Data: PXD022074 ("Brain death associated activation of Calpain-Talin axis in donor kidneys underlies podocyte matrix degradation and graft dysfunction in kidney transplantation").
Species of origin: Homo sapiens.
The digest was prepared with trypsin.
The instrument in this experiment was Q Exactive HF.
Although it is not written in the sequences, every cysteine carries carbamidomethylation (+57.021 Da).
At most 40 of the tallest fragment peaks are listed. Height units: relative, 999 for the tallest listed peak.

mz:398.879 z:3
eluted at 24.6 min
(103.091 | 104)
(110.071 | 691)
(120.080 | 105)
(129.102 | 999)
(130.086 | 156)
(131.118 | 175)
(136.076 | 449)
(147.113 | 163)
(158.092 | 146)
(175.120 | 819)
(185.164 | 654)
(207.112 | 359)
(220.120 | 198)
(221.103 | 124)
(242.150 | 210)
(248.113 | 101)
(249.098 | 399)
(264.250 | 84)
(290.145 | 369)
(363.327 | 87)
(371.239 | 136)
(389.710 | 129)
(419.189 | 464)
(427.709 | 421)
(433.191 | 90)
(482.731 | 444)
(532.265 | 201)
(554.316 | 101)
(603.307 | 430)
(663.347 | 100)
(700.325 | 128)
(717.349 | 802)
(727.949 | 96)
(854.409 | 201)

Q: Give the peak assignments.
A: y1 +R (175.120); y2 +D (290.145); y3 +E (419.189); y4 +L (532.265); y5 +A (603.307); y6 +N (717.349); y7 +H (854.409); y7^2+ (427.709); b6 (663.347); y1-17 (158.092); y6-17 (700.325); y8-18^2+ (482.731); a2 (185.164); internal IQ (242.150); immonium H (110.071)

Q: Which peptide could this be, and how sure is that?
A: {"VIQHNALEDR": "confident"}

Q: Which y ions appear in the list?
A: y1, y2, y3, y4, y5, y6 and y7.

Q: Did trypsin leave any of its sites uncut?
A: None.